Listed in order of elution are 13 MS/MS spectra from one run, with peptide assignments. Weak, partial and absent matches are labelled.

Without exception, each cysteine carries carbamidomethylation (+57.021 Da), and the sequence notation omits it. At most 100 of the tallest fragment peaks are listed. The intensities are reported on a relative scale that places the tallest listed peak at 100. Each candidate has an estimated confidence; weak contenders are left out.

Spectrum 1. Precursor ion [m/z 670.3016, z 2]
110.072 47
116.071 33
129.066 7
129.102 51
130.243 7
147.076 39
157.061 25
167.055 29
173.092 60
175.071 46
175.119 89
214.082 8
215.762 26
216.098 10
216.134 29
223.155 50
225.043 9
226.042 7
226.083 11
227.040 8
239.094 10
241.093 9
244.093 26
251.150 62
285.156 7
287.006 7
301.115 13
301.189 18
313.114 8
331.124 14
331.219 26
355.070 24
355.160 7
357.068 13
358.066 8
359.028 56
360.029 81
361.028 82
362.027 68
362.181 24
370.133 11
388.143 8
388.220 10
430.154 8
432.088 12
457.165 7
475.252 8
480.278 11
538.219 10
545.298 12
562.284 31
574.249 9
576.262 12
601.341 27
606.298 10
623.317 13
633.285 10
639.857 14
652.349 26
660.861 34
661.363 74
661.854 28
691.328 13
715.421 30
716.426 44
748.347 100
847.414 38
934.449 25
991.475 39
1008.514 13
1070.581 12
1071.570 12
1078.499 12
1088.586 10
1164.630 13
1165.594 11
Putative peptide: no reliable match

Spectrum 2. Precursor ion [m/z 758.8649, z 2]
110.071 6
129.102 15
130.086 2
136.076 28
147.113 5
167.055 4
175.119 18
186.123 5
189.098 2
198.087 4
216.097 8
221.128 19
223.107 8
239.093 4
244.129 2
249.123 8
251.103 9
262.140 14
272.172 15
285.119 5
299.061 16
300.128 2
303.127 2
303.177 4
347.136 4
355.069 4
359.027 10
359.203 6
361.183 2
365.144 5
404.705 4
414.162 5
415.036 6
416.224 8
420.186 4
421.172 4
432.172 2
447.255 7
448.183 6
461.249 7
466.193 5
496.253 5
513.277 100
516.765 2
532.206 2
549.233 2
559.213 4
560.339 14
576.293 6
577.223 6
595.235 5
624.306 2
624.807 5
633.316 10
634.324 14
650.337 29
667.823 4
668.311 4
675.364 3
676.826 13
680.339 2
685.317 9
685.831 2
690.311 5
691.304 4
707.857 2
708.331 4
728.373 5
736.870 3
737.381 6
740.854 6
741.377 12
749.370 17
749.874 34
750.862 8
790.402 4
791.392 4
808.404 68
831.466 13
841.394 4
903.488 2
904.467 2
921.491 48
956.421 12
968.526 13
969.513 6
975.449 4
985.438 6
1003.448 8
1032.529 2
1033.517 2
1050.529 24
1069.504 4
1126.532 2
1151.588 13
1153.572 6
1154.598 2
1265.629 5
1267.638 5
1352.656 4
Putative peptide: unassigned
Some peaks fit a peptide that may have been co-isolated: TFNGQHGVDLGKDK, charge 2, m/z 758.38; its peaks: 147.113 [y1], 249.123 [b2], 262.140 [y2], 420.186 [b4], 447.255 [y4], 560.339 [y5], 675.364 [y6], 841.394 [b8], 956.421 [b9], 1069.504 [b10], 1126.532 [b11], 1267.638 [y12]

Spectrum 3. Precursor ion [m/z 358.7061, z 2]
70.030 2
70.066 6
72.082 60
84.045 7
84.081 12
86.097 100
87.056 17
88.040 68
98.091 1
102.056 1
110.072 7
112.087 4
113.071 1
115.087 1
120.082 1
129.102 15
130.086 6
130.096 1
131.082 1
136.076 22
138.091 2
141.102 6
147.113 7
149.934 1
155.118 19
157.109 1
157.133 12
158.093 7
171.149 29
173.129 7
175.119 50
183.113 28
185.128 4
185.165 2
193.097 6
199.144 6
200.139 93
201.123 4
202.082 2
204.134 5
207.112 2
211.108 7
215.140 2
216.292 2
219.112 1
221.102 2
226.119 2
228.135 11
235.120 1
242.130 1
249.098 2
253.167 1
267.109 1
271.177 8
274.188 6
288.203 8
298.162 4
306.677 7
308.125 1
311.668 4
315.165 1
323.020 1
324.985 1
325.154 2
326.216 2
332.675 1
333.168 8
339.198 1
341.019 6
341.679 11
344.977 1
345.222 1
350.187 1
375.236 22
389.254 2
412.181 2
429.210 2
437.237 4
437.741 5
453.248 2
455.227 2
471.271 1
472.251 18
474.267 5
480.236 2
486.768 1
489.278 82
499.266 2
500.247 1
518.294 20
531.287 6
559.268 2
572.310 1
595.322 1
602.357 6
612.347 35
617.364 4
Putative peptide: unknown

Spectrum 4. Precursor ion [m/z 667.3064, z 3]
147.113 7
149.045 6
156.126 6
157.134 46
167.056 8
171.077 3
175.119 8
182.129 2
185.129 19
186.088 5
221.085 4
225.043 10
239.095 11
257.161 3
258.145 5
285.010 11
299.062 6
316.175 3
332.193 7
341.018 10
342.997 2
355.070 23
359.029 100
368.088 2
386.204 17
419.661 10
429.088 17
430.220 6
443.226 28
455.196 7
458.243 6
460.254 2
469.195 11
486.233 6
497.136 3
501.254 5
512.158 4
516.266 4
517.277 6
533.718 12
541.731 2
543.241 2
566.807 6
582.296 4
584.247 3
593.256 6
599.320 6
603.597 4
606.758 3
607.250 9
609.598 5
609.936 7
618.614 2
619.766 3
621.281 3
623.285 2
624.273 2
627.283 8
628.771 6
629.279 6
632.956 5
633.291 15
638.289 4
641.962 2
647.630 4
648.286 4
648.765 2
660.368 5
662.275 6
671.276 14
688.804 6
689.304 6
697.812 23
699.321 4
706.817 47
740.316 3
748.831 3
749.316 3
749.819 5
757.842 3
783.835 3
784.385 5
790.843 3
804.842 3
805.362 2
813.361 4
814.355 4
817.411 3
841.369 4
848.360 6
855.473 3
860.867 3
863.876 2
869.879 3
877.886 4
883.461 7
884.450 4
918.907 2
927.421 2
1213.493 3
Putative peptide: not identified

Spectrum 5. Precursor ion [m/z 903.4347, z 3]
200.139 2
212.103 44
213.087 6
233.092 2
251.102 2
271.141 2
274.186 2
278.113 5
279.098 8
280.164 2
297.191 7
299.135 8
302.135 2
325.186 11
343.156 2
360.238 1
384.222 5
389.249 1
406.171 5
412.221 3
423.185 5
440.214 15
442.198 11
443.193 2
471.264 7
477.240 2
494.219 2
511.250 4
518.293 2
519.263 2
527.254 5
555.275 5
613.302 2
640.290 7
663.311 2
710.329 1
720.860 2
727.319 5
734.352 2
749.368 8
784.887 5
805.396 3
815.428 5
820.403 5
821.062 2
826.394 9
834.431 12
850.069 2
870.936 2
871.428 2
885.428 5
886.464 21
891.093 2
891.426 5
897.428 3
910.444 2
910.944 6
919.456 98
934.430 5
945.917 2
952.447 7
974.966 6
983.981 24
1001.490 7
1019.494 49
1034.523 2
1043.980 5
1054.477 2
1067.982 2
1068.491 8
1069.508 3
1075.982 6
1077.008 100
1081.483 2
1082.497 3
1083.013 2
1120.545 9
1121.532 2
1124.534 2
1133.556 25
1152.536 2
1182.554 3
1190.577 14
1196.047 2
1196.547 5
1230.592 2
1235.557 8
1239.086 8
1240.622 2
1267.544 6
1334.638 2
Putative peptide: unknown

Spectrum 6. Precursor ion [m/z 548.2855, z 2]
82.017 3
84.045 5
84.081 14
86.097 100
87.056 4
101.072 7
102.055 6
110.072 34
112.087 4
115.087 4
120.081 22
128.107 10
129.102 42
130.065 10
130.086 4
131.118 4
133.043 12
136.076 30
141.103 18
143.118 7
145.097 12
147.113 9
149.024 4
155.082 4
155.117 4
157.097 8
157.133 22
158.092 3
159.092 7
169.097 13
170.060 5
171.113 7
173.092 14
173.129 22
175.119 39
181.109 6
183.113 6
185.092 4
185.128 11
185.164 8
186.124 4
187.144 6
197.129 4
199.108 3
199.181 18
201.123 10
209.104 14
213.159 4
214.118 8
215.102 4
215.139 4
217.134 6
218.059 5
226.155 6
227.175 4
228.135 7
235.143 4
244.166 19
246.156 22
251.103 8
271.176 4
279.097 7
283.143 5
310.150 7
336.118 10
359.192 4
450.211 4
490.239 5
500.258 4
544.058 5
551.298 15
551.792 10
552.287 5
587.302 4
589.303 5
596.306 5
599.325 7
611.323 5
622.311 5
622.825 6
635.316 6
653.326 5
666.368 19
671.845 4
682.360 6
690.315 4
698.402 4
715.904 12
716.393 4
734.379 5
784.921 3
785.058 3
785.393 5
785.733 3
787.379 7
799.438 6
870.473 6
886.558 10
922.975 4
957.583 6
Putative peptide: not identified

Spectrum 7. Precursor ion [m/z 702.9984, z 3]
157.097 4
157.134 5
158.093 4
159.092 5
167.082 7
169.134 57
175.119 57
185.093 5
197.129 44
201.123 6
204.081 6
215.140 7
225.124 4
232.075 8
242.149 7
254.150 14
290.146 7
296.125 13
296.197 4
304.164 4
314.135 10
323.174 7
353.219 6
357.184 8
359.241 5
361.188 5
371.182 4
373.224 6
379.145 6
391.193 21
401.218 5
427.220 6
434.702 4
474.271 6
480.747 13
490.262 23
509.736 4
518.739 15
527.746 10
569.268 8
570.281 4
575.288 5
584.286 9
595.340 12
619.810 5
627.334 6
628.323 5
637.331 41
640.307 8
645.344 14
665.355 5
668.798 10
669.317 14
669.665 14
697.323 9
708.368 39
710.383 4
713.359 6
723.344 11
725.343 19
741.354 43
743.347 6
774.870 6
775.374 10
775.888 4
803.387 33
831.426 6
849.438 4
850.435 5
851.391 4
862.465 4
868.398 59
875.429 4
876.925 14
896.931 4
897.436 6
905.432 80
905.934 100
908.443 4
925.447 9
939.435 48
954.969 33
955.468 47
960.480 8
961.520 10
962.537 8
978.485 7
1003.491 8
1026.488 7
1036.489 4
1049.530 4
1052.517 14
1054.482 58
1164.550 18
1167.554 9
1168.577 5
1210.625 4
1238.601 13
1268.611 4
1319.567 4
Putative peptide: no confident match

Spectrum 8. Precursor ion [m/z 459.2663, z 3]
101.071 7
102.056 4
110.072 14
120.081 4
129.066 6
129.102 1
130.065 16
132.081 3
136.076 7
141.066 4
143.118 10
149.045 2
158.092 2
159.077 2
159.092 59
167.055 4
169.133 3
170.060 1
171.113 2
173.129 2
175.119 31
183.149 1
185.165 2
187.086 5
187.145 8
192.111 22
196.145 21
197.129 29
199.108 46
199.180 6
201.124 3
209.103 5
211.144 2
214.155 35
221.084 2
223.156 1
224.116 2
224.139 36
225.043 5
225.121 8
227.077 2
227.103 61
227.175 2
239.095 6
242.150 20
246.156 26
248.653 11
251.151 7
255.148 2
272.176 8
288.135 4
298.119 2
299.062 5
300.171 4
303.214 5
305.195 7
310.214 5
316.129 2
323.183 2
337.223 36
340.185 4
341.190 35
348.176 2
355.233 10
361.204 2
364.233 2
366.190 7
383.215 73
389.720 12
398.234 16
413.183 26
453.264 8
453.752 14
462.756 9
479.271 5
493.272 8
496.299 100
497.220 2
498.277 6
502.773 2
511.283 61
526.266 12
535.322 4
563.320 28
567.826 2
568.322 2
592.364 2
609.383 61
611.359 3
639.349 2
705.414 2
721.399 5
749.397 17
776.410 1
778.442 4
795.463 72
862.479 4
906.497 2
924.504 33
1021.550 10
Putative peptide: unassigned

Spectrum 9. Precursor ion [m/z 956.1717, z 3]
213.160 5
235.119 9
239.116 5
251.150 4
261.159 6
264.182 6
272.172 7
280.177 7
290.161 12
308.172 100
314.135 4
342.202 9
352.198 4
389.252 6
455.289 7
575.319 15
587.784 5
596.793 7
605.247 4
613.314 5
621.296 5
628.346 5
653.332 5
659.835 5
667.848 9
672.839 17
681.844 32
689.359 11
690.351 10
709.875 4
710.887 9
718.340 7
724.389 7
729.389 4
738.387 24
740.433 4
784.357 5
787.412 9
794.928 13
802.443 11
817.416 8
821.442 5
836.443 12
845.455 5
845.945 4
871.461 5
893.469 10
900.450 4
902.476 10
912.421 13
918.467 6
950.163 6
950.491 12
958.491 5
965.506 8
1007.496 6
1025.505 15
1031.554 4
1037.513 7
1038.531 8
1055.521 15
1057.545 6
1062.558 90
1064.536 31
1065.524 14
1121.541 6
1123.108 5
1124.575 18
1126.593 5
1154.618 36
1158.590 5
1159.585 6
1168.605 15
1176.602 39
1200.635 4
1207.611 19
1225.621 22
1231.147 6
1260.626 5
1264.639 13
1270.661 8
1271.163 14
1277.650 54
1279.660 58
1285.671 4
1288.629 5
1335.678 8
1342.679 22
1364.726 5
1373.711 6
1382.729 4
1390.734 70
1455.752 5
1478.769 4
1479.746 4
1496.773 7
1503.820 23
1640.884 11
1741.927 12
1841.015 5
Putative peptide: no peptide assigned

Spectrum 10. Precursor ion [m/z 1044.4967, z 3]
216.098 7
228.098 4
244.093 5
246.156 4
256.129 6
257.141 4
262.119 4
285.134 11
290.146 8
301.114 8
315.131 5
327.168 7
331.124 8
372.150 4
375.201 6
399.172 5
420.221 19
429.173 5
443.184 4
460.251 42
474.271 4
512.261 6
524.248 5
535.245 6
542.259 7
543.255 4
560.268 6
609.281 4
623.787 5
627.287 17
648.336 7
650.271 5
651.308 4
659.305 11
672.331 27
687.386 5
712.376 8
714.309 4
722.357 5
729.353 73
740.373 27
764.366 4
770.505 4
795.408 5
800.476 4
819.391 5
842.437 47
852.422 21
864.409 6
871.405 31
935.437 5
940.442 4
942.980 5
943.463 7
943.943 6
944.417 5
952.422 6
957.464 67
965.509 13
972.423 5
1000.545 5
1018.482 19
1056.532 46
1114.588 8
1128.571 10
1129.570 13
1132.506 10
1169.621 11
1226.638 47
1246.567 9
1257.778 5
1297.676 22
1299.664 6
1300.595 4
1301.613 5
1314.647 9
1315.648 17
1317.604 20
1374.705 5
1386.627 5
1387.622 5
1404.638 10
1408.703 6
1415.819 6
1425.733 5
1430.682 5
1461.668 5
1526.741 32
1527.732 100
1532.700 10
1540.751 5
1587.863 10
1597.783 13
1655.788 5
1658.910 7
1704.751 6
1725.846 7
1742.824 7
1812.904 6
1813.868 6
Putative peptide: no confident match
Some peaks fit a peptide that may have been co-isolated: VSSASQPDWYIGFLDGSTR, charge 2, m/z 1043.50; its peaks: 420.221 [y4], 535.245 [y5], 560.268 [b6], 852.422 [y8], 965.509 [y9], 1128.571 [y10], 1314.647 [y11]

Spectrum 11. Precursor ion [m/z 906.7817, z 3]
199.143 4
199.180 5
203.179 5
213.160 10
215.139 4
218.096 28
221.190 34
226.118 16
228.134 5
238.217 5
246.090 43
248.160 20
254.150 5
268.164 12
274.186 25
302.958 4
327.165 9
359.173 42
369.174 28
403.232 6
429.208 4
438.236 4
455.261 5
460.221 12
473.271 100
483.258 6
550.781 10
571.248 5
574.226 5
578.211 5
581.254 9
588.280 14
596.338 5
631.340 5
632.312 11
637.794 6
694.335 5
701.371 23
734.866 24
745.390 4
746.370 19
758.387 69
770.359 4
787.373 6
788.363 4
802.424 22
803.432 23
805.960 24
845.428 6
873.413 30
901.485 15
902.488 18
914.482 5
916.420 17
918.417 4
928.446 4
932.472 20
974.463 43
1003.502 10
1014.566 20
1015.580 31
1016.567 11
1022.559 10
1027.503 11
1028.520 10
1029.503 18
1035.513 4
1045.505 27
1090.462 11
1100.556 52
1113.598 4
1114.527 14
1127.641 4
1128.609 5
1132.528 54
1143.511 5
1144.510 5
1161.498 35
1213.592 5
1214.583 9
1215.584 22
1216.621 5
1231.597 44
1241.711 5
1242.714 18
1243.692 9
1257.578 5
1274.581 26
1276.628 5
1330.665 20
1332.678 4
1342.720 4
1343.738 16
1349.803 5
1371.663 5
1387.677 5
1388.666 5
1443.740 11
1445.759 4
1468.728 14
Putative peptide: no peptide assigned
Some peaks fit a peptide that may have been co-isolated: NMITGAAQMDGAILVVSATDGPMPQTK, charge 3, m/z 906.45; its peaks: 246.090 [b2], 248.160 [y2], 359.173 [b3], 460.221 [b4], 473.271 [y4], 588.280 [b6], 758.387 [y7], 787.373 [b8], 873.413 [y8], 918.417 [b9], 974.463 [y9], 1045.505 [y10], 1090.462 [b11], 1132.528 [y11], 1161.498 [b12], 1231.597 [y12], 1274.581 [b13], 1330.665 [y13], 1387.677 [b14]

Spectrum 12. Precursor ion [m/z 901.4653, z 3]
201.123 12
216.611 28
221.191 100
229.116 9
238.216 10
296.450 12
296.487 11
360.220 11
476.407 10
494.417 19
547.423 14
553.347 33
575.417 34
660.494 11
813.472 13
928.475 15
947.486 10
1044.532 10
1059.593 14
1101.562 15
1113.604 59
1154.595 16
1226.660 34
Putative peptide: none found

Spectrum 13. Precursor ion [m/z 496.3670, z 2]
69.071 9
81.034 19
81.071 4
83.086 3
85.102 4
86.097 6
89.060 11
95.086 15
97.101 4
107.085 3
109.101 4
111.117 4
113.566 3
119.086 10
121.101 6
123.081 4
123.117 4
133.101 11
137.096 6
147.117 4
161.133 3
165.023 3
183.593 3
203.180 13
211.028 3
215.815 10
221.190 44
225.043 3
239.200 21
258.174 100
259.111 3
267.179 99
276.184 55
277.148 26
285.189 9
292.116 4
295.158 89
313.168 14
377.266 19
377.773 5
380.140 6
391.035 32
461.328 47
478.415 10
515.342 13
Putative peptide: not identified

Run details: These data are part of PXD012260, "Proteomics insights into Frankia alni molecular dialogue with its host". Sampled organism(s): Frankia alni ACN14a. Recorded for this sample: strain: ACN14a. The protease here was trypsin. The measurements were made on Q Exactive.